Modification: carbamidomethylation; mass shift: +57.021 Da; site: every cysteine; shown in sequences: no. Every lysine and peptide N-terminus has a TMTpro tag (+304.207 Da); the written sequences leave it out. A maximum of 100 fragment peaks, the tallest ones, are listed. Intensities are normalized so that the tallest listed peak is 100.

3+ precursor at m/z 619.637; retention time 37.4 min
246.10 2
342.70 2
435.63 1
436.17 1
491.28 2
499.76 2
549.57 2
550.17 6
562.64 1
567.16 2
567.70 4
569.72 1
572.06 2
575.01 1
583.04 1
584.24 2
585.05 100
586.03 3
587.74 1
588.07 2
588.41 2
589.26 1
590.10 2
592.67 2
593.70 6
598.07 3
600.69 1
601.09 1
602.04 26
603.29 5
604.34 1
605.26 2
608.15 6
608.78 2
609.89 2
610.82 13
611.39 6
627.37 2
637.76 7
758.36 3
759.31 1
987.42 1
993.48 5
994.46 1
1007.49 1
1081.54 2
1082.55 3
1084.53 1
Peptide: QHNWQTPENENR [90%]
Molecular formula: C72[13C]7H118N24[15N]2O26; Calculated monoisotopic mass: 1855.8886 Da; Share of listed intensity explained: 8%; Cleavages seen: 3 of 11; Taxon: Streptomyces formicae; Order taken from the database: Q1-N3, W4-Q5, P7-R12
Ions assigned:
758.36: y6
342.70: b3++
499.76: b5++
550.17: b6++
1081.54: b6-H2O
1082.55: b6-NH3
759.31: y6 isotope

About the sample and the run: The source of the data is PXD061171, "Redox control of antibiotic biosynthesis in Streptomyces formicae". Derived from Streptomyces formicae. Experimental condition: material: whole-cell biomass; medium: SFM agar; time: 5 days growth. Peptides were produced with trypsin as the protease. Fragment spectra were generated by CID and measured on Orbitrap Eclipse. Expect fragment mass errors of up to 0.5 m/z.